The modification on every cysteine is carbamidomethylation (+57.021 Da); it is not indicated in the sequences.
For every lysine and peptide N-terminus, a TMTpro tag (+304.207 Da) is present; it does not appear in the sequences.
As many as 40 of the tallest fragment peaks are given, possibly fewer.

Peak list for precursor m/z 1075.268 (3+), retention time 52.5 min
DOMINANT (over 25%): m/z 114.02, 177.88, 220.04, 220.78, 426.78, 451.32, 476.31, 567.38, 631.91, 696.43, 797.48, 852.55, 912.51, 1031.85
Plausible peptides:
1) KDVPITMIYGANTWIDTSTGK | 90%
PTMs: only the fixed ones; Formula: C127[13C]21H238N28[15N]6O42S; Bond coverage: 7 of 20; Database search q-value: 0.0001; Species: Mus musculus
Peak identities:
y1	451.32
y4	696.43
y5	797.48
y6	912.51
b2	852.55
b2(2+)	426.78
b3(2+)	476.31
b6(2+)	631.91

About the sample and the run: The sample originates from Mus musculus. Chronic restraint stress was used to model depression in mice, and proteins of the medial prefrontal cortex were compared between stressed and control mice by TMT-labelled quantitative proteomics. Differential proteins were analysed for functional enrichment, pointing to synaptic function, autophagy and Wnt2b/beta-catenin signalling. The sample: material: medial prefrontal cortex. Digested with trypsin. Instrument for these spectra: Orbitrap Fusion Lumos.